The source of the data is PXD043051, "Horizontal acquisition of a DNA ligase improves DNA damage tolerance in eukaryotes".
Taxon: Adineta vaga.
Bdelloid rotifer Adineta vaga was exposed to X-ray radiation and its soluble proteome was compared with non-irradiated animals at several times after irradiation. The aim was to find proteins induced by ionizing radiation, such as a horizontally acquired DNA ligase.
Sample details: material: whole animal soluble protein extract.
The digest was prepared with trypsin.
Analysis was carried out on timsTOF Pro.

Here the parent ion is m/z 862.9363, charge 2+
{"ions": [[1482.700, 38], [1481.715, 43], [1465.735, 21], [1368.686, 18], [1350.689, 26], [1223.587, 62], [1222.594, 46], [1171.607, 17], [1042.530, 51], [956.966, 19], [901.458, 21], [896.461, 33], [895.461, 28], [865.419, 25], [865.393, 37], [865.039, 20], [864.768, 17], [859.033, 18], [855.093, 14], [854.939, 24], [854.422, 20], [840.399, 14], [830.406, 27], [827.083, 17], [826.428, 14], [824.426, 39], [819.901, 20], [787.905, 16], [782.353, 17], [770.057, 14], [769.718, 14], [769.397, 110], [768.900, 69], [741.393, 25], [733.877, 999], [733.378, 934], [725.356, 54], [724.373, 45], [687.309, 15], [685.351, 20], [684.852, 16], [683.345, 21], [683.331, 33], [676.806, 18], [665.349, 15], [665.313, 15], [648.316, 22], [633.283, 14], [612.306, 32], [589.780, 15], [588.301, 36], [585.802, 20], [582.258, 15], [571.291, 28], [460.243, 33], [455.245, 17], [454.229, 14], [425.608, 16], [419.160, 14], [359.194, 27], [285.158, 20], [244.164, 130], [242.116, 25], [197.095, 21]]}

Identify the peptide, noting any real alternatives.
{"TTAPPSQFAVHQTDPK": "very strong, 99%"}

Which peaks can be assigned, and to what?
244.164 is y2; 359.194 is y3; 460.243 is y4; 588.301 is y5; 725.356 is y6; 824.426 is y7; 895.461 is y8; 1042.530 is y9; 585.802 is y10++; 683.331 is b7; 830.406 is b8; 901.458 is b9; 1481.715 is b14; 665.313 is b7-H2O; 854.422 is prec-NH3++

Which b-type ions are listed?
b7, b8, b9 and b14.